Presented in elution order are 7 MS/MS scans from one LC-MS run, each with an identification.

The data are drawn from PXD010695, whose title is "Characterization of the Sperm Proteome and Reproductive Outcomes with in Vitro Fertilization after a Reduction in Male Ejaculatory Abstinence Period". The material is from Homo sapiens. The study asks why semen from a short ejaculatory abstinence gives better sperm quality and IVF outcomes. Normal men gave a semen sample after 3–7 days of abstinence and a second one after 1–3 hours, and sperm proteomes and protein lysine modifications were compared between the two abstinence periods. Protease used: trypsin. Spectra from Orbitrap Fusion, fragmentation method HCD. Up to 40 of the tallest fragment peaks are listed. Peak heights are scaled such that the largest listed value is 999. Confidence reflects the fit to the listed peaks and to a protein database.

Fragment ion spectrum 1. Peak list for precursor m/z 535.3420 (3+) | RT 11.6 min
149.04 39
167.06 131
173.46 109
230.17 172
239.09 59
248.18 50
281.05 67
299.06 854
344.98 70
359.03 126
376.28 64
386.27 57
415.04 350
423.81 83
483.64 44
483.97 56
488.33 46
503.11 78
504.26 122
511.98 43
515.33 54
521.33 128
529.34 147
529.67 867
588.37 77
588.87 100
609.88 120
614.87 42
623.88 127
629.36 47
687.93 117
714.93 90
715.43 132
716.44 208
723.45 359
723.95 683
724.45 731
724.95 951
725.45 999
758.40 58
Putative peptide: [TMT6plex]-RNEEIK[TMT6plex]K[TMT6plex]
Reliability: probable
Marked peaks: y(1) = 376.28, y(3)²⁺ = 423.81, y(4)²⁺ = 488.33, y(6)²⁺ = 609.88, b(1) = 386.27, b(3) = 629.36, b(4) = 758.40, b(6)²⁺ = 614.87, precursor-H2O³⁺ = 529.34, precursor-NH3³⁺ = 529.67, intact tag = 230.17

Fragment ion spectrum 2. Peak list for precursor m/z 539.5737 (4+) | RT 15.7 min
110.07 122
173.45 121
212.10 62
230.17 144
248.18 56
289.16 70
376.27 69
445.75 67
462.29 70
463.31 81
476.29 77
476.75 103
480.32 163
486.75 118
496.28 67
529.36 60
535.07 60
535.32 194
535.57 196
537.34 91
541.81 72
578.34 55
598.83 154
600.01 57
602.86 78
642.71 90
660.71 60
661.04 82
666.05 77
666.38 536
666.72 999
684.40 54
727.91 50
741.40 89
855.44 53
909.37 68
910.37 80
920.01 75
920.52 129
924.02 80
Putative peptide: [TMT6plex]-K[TMT6plex]NSYMNPEK[TMT6plex]K[TMT6plex]
Reliability: secure
Marked peaks: y(1) = 376.27, y(4)²⁺ = 480.32, y(5)²⁺ = 537.34, y(6)²⁺ = 602.86, y(7)²⁺ = 684.40, y(8)²⁺ = 727.91, b(4)²⁺ = 476.29, b(5)²⁺ = 541.81, b(6)²⁺ = 598.83, precursor-H2O⁴⁺ = 535.07, precursor-NH3⁴⁺ = 535.32, intact tag = 230.17, precursor-NH3⁴⁺+i = 535.57
Likely interfering peptide: [TMT6plex]-VISHPNYDSK[TMT6plex] [z=3] - y(2) = 463.31, b(3) = 529.36, y(3) = 578.34, y(4) = 741.40, y(5) = 855.44

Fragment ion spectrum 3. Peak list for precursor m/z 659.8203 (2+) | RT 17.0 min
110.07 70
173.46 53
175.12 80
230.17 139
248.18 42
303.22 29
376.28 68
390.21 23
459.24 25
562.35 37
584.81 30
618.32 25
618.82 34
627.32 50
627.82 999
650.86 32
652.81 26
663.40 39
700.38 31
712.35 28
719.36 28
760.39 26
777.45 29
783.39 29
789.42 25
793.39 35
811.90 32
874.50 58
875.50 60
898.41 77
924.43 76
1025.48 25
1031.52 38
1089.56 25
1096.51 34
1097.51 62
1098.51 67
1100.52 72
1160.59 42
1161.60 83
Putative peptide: [TMT6plex]-TM[Oxidation]EYSMVGR
Reliability: probable
Marked peaks: y(1) = 175.12, y(6) = 712.35, b(5)-CH4SO = 793.39, b(6)-CH4SO = 924.43, a(1) = 303.22, precursor-CH4SO²⁺ = 627.82, intact tag = 230.17

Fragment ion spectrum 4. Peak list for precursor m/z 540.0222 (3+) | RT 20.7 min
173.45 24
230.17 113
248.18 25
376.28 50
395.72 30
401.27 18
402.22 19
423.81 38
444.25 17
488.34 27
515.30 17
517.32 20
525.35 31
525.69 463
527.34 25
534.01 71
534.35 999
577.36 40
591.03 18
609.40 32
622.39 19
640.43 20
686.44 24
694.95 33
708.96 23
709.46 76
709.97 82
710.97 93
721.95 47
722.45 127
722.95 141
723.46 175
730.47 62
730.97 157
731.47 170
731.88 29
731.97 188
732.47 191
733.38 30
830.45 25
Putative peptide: [TMT6plex]-SNIVELK[TMT6plex]K[TMT6plex]
Reliability: probable
Marked peaks: y(1) = 376.28, y(3)²⁺ = 423.81, y(4)²⁺ = 488.34, precursor-H2O³⁺ = 534.01, precursor-NH3³⁺ = 534.35, intact tag = 230.17

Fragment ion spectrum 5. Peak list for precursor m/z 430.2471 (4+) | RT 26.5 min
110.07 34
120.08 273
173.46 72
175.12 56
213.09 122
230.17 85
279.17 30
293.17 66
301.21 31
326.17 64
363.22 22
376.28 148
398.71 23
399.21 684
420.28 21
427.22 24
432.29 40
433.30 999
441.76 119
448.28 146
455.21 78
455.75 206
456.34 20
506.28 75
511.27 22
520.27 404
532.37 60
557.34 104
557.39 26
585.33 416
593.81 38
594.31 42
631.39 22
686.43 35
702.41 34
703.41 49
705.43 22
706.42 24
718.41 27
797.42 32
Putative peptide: [TMT6plex]-AFHPDLEFVGK[TMT6plex]
Reliability: secure
Marked peaks: y(1) = 376.28, y(2) = 433.30, y(3) = 532.37, b(1) = 301.21, b(2) = 448.28, b(3) = 585.33, b(3)²⁺ = 293.17, b(5) = 797.42, b(5)²⁺ = 399.21, b(6)²⁺ = 455.75, b(7)²⁺ = 520.27, b(8)²⁺ = 593.81, b(7)-H2O²⁺ = 511.27, a(2) = 420.28, a(3) = 557.34, internal PD = 213.09, internal PDL = 326.17, internal PDLE = 455.21, Imm-H = 110.07, Imm-F = 120.08, intact tag = 230.17, b(8)²⁺+i = 594.31

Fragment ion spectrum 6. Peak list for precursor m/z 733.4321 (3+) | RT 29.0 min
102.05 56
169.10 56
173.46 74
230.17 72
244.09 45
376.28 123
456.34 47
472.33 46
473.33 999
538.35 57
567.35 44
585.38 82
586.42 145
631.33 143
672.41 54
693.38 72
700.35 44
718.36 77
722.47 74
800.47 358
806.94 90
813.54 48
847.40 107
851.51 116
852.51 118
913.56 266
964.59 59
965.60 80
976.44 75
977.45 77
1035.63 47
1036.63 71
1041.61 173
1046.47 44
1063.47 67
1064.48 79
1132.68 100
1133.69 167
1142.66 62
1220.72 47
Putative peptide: [TMT6plex]-LIESQIQTNENLIPK[TMT6plex]
Reliability: secure
Marked peaks: y(1) = 376.28, y(2) = 473.33, y(3) = 586.42, y(5) = 813.54, b(2) = 456.34, b(3) = 585.38, b(4) = 672.41, b(5) = 800.47, b(6) = 913.56, b(7) = 1041.61, b(8) = 1142.66, internal NE = 244.09, Imm-E = 102.05, intact tag = 230.17
Likely interfering peptide: [TMT6plex]-GSAADSEESPAIEAIHLLR [z=3] - y(4) = 538.35, b(5) = 631.33, b(6) = 718.36, y(6) = 722.47, b(7) = 847.40, y(7) = 851.51, y(8) = 964.59, b(8) = 976.44, y(9) = 1035.63, b(9) = 1063.47, y(10) = 1132.68

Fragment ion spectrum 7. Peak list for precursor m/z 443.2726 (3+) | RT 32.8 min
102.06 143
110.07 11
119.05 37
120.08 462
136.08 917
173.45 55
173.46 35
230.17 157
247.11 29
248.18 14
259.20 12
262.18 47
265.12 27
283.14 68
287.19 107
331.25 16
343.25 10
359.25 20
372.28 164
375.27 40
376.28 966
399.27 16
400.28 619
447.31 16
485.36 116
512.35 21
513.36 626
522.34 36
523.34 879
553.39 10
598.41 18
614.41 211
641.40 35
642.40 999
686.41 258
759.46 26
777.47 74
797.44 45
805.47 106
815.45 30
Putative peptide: [TMT6plex]-GLLEYFK[TMT6plex]
Reliability: secure
Marked peaks: y(1) = 376.28, y(2) = 523.34, y(2)²⁺ = 262.18, y(3) = 686.41, y(4) = 815.45, b(1) = 287.19, b(2) = 400.28, b(3) = 513.36, b(4) = 642.40, b(5) = 805.47, y(1)-NH3 = 359.25, y(4)-H2O = 797.44, a(1) = 259.20, a(2) = 372.28, a(3) = 485.36, a(4) = 614.41, a(5) = 777.47, Imm-E = 102.06, Imm-F = 120.08, Imm-Y = 136.08, intact tag = 230.17